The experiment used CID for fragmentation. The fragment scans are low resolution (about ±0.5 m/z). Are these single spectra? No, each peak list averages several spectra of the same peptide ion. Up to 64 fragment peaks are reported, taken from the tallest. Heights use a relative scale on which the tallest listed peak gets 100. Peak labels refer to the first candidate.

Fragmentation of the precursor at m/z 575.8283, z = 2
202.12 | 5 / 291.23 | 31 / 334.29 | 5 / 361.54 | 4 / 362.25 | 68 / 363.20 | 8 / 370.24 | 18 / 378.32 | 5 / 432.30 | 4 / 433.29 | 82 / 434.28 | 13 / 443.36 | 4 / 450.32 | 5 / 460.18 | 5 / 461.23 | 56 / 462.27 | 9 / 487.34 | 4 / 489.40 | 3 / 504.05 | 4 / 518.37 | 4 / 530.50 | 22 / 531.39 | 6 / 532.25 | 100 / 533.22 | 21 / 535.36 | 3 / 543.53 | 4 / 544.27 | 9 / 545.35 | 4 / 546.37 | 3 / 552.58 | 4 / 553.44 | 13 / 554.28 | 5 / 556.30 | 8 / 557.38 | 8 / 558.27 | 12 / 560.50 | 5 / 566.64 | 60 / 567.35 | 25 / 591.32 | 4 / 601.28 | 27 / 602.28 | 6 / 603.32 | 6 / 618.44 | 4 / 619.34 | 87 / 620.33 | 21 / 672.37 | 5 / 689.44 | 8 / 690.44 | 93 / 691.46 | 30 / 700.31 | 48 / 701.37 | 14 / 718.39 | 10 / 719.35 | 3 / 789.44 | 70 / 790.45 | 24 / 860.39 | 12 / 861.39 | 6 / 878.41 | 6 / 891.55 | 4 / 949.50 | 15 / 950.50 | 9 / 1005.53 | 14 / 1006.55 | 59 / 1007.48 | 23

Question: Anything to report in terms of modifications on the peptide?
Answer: Yes. Modification entry: an iTRAQ 4-plex tag on the N-terminus, carbamidomethylation on C2 and an iTRAQ 4-plex tag on K9.

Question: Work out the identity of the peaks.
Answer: y1 at 291.23 | y2 at 362.25 | y3 at 433.29 | y5 at 619.34 | y6 at 690.44 | y8 at 949.50 | b1 at 202.12 | b3 at 461.23 | b6 at 718.39 | b8 at 860.39 | y6-H2O at 672.37 | b3-H2O at 443.36 | b5-H2O at 601.28 | b6-H2O at 700.31 | a2 at 334.29 | a5 at 591.32 | b4 or y4 at 532.25 | y7 or b7 at 789.44 | prec-H2O++ at 566.64 | y2 13C at 363.20 | y3 13C at 434.28 | b3 13C at 462.27 | b5-H2O 13C at 602.28 | y5 13C at 620.33 | y6 13C at 691.46 | b6-H2O 13C at 701.37 | b6 13C at 719.35 | b8 13C at 861.39 | y8 13C at 950.50

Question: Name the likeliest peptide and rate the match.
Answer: [iTRAQ4plex]-GC[Carbamidomethyl]VASVAAK[iTRAQ4plex] [99%]

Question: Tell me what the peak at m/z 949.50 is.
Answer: Ion y8 is the peak at m/z 949.50: the last 8 residues (CVASVAAK), charge 1+.

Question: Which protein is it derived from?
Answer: Cysteine synthase, chloroplastic/chromoplastic (OASB, P47999), residues 97 to 105.

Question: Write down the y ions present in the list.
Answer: y1, y2, y3, y5, y6 and y8.

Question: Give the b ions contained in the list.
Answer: b1, b3, b6 and b8.